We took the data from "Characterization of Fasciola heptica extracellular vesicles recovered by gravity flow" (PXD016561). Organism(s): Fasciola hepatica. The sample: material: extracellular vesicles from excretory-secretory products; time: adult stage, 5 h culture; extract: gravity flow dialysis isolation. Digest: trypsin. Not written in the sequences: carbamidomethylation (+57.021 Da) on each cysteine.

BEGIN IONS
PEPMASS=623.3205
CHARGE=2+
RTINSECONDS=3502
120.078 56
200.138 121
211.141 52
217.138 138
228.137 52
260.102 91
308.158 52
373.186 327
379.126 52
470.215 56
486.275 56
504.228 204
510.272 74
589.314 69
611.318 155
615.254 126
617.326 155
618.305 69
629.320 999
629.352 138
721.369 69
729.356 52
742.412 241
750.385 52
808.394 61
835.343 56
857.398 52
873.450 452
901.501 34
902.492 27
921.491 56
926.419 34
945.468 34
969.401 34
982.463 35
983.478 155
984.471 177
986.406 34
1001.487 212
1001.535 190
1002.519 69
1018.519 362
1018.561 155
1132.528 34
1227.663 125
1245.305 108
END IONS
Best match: LMQMIPQEQK
P(correct): 0.90
Formula: C53H92N14O16S2 | Calculated monoisotopic mass: 1244.6257 Da | From protein: Receptor Mediated Endocytosis (D915_007309, A0A4E0R247) | Location: 391-400 | Species: Fasciola hepatica | Precursor neutral mass: 1244.626 Da
Peak assignments:
| m/z | ion |
|---|---|
| 629.320 | y5 |
| 873.450 | y7 |
| 373.186 | b3 |
| 742.412 | y6 |
| 1001.487 | y8 |
| 504.228 | b4 |
| 984.471 | y8-NH3 |
| 611.318 | y5-H2O |
| 617.326 | b5 |
| 983.478 | y8-H2O |
| 217.138 | a2 |
| 260.102 | internal MQ |
| 589.314 | a5 |
| 211.141 | internal IP |
| 1132.528 | y9 |